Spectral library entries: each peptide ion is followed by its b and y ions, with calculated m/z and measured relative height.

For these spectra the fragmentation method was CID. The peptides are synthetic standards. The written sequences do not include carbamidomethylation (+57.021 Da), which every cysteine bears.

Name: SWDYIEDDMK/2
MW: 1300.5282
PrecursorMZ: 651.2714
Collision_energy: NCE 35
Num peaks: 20
274.119 31 b2
278.153 4 y2
319.129 1 y5++
375.671 1 y6++
389.146 26 b3
393.180 3 y3
508.207 13 y4
514.716 1 y8++
552.209 15 b4
607.755 5 y9++
637.250 42 y5
665.293 9 b5
750.334 36 y6
794.336 5 b6
909.362 3 b7
913.397 36 y7
1024.389 6 b8
1028.424 100 y8
1155.430 4 b9
1214.503 1 y9

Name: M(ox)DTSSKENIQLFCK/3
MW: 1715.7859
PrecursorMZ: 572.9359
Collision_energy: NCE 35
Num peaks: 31
263.070 26 b2
284.152 1 y4++
307.143 6 y2
348.181 4 y5++
364.117 8 b3
398.163 2 b7++
404.723 5 y6++
451.149 3 b4
454.212 20 y3
455.185 12 b8++
511.727 19 b9++
526.266 5 y8++
538.181 4 b5
567.296 100 y4
590.313 2 y9++
632.298 8 b11++
633.829 7 y10++
666.276 3 b6
677.345 46 y11++
695.354 35 y5
727.869 29 y12++
785.383 17 y13++
785.847 17 b13++
795.319 1 b7
808.439 3 y6
909.362 6 b8
922.482 2 y7
1022.446 3 b9
1051.524 2 y8
1150.505 1 b10
1263.589 1 b11

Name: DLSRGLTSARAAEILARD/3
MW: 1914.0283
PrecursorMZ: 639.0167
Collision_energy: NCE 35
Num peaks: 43
181.095 1 y3++
229.118 3 b2
237.637 1 y4++
290.146 3 y2
294.179 1 y5++
316.150 2 b3
321.682 1 b6++
361.183 9 y3
372.206 1 b7++
394.219 3 y7++
415.722 1 b8++
451.241 1 b9++
472.251 16 b4
474.267 20 y4
507.788 7 y9++
529.273 45 b5
529.291 45 b10++
543.307 14 y10++
564.810 6 b11++
586.823 14 y11++
587.351 63 y5
642.357 4 b6
664.849 61 b13++
693.889 16 y13++
716.394 29 y6
721.392 60 b14++
722.399 70 y14++
743.405 15 b7
777.934 100 b15++
787.431 41 y7
800.450 8 y15++
813.452 77 b16++
830.437 7 b8
843.966 3 y16++
858.468 47 y8
891.503 6 b17++
900.508 2 y17++
901.474 10 b9
1014.569 1 y9
1057.575 1 b10
1085.606 1 y10
1128.612 1 b11
1441.776 1 b14

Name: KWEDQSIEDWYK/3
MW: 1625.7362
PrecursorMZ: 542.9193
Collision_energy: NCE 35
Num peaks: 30
158.094 1 b2++
280.129 1 b4++
306.145 2 y4++
310.176 4 y2
315.182 1 b2
344.158 7 b5++
370.666 8 y5++
387.674 13 b6++
427.208 21 y6++
444.217 28 b7++
444.224 28 b3
470.724 11 y7++
496.255 3 y3
508.738 16 b8++
559.251 5 b4
566.251 2 b9++
592.267 2 y9++
611.282 20 y4
656.788 1 y10++
659.291 4 b10++
687.310 24 b5
740.325 100 y5
740.823 100 b11++
749.828 7 y11++
774.342 21 b6
853.409 13 y6
887.426 7 b7
940.441 9 y7
1131.495 1 b9
1317.575 1 b10

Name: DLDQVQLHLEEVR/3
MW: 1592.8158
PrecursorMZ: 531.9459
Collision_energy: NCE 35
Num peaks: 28
175.119 1 y1
202.119 2 y3++
229.118 6 b2
274.187 2 y2
323.182 1 y5++
344.145 3 b3
391.711 4 y6++
403.230 1 y3
448.253 5 y7++
472.204 4 b4
475.241 2 b8++
512.283 22 y8++
532.273 1 y4
561.817 20 y9++
571.272 3 b5
596.304 1 b10++
625.846 18 y10++
645.357 1 y5
660.825 2 b11++
683.360 100 y11++
699.331 1 b6
710.359 5 b12++
782.416 1 y6
812.415 1 b7
895.500 1 y7
949.474 1 b8
1191.600 1 b10
1320.643 1 b11